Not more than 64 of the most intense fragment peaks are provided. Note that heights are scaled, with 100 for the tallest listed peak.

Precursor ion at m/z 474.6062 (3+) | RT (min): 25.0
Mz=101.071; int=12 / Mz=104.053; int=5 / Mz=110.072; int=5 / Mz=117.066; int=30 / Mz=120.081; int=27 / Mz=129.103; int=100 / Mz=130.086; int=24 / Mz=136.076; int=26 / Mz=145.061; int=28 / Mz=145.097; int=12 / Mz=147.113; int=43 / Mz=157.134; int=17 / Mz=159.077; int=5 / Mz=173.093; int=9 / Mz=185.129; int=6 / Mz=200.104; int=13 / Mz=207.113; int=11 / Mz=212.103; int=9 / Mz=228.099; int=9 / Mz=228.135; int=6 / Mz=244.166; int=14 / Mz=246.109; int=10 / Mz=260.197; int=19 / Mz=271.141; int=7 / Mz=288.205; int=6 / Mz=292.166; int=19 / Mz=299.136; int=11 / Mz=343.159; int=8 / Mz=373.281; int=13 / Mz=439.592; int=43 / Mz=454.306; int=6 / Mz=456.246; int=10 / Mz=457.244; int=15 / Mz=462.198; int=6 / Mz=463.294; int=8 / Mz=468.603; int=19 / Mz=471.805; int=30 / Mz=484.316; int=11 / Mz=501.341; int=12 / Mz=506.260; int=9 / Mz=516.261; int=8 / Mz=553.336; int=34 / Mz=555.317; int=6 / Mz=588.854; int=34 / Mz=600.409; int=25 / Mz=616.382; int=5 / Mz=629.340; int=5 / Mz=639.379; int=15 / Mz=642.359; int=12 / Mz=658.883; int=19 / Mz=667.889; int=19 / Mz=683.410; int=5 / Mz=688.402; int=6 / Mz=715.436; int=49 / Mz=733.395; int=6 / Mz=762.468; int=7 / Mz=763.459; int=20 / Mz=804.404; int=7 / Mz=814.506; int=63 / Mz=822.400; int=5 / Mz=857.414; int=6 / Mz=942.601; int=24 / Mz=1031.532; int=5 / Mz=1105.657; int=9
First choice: SGTAYKVDVQLLK
Certainty: 99%
Mods: none
Mass error: +2.9 ppm
Intensity explained: 75%
Bonds covered: 12 of 12
Species: Methanococcus maripaludis
Observed mass: 1420.797 Da
Cleavage: one end was not made by the enzyme
Fragment matches: 147.11 is y1+ | 260.20 is y2+ | 373.28 is y3+ | 501.34 is y4+ | 600.41 is y5+ | 715.44 is y6+ | 814.51 is y7+ | 942.60 is y8+ | 471.81 is y8++ | 1105.66 is y9+ | 553.34 is y9++ | 588.85 is y10++ | 639.38 is y11++ | 667.89 is y12++ | 145.06 is b2+ | 246.11 is b3+ | 822.40 is b8+ | 129.10 is y1-H2O+ | 130.09 is y1-NH3+ | 484.32 is y4-NH3+ | 463.29 is y8-NH3++ | 658.88 is y12-H2O++ | 228.10 is b3-H2O+ | 299.14 is b4-H2O+ | 462.20 is b5-H2O+ | 516.26 is b10-H2O++ | 117.07 is a2+ | 468.60 is p-H2O+++ | 145.10 is internal TA-CO | 159.08 is internal GT | 173.09 is internal TA | 228.14 is internal VQ | 292.17 is internal YK | 343.16 is internal DVQ | 454.31 is internal VQLL | 456.25 is internal DVQL | 506.26 is internal YKVD | 101.07 is Imm-Q | 136.08 is Imm-Y

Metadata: The study covers Nitratidesulfovibrio vulgaris str. Hildenborough and Methanococcus maripaludis S2. The enzyme used for digestion was trypsin. Acquisition: HCD on Orbitrap Exploris 480.